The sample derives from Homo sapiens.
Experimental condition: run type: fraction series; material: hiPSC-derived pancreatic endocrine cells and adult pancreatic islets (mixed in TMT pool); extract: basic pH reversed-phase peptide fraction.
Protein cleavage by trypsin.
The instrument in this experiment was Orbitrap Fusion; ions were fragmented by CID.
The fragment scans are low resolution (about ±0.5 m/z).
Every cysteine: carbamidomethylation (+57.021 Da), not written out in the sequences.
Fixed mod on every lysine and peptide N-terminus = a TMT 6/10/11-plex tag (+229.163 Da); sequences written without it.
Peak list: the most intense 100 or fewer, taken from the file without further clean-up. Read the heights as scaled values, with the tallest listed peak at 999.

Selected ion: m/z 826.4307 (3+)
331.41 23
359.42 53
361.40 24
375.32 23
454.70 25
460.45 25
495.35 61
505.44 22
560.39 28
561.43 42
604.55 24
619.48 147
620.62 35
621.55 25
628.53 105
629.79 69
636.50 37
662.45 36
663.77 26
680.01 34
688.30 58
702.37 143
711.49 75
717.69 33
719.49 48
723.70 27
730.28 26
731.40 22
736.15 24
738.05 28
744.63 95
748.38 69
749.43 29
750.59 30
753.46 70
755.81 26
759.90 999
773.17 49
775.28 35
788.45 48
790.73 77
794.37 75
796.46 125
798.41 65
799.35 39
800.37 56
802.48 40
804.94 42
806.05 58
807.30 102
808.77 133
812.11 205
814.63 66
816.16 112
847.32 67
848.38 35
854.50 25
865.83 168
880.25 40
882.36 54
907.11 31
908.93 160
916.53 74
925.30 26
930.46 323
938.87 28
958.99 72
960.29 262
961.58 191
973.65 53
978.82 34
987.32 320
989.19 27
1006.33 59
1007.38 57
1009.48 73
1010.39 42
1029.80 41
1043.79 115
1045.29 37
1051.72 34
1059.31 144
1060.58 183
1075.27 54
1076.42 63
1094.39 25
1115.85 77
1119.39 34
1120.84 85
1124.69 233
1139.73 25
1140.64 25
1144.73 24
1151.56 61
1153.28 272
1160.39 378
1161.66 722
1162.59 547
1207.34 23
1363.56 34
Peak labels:
b3 561.43
y5 619.48
y5 iso1 620.62
b4 662.45
b8++ or b5-NH3 702.37
b5 719.49
y6 748.38
y6 iso1 749.43
b10-H2O++ or b10-NH3++ 807.30
b10++ 816.16
y7 847.32
y7 iso1 848.38
b11++ 865.83
b6 882.36
y13++ 908.93
b12++ 930.46
y8 960.29
b13++ 987.32
b14++ 1043.79
Hits:
  ETTTGYYKDIVENICGR [very high, 99%]
Modified residues: only the fixed ones | Formula: C102[13C]8H175N25[15N]2O35S | Monoisotopic mass: 2476.2674 Da | Precursor error: +1.2 ppm | Intensity explained: 24% | Backbone bonds with an ion: 10 of 16 | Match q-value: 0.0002 | Protein: Lamina-associated polypeptide 2, isoform alpha (TMPO, P42166) | Position in protein: 316-332 | Observed mass: 2476.270 Da | Stretches of unproven order: E1-T3, Y7-D9, C15-R17